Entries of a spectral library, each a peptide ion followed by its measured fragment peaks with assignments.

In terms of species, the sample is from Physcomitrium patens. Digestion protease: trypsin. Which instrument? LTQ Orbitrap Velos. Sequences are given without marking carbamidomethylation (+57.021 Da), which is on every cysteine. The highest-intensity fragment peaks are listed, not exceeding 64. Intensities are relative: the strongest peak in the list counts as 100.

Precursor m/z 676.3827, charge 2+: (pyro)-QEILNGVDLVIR
170.117	1	?
175.119	2	y1
288.203	2	y2
326.170	3	a3
339.202	1	?
354.165	9	b3
387.275	2	y3
403.684	1	?
439.250	2	?
441.281	1	?
467.254	2	b4
500.355	10	y4
507.401	2	?
511.183	2	?
582.298	3	?
584.351	2	?
589.290	6	?
606.706	2	?
610.523	2	?
615.381	23	y5
638.312	9	b6
706.343	2	?
714.446	9	y6
720.374	3	?
721.681	3	?
760.293	4	?
762.497	3	?
771.470	68	y7
824.576	3	?
850.479	3	?
862.956	5	?
868.489	29	y8-NH3
869.933	4	?
881.663	6	?
885.514	100	y8
896.488	7	?
909.910	6	?
914.092	4	?
981.569	15	y9-NH3
998.596	26	y9
1064.552	6	b10
1138.250	6	?
1147.725	5	?
1177.639	6	b11
1183.700	6	?
1313.699	6	?
How sure: near certain

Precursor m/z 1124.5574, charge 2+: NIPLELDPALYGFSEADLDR
340.185	4	PLE internal
403.228	1	y3
453.268	2	IPLE internal
568.295	11	PLELD internal
805.364	1	y7
849.461	1	?
1009.453	13	y9
1010.984	1	y18²⁺
1111.554	2	?
1172.517	19	y10
1285.605	8	y11
1356.644	6	y12
1453.688	100	?
1453.694	1	y13
1568.716	27	y14
1681.789	11	y15
1810.839	6	y16
How sure: near certain

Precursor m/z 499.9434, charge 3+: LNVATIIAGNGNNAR
175.119	2	y1
214.118	1	NV internal
228.134	4	b2
268.165	2	?
285.154	1	NVA internal
327.204	2	b3
343.176	1	?
351.168	1	?
360.199	2	y3
368.191	3	?
386.200	1	NVAT internal
398.243	2	b4
410.237	2	?
413.097	1	?
424.256	2	?
436.249	1	?
440.293	1	?
464.251	5	?
471.061	1	?
471.336	1	?
474.242	4	y4
481.275	14	b5-H2O
491.339	2	?
494.164	1	?
511.205	1	?
521.345	1	?
523.321	4	?
531.263	21	y5
541.247	2	?
549.337	3	?
555.380	1	?
577.329	7	?
581.340	1	?
584.371	1	a6
589.422	4	?
594.359	20	b6-H2O
610.266	3	?
612.371	10	b6
628.277	3	y6-NH3
645.305	21	y6
668.273	2	?
685.299	27	y7-NH3
690.407	2	?
702.327	74	y7
707.436	3	?
725.454	3	b7
735.350	2	?
742.342	2	?
756.338	30	y8-NH3
763.409	1	?
773.363	100	y8
785.359	5	?
828.242	2	?
850.488	6	?
868.426	6	?
886.446	25	y9
918.538	1	?
967.642	2	?
973.591	1	?
1021.634	1	?
1125.759	1	?
1871.974	3	?
How sure: near certain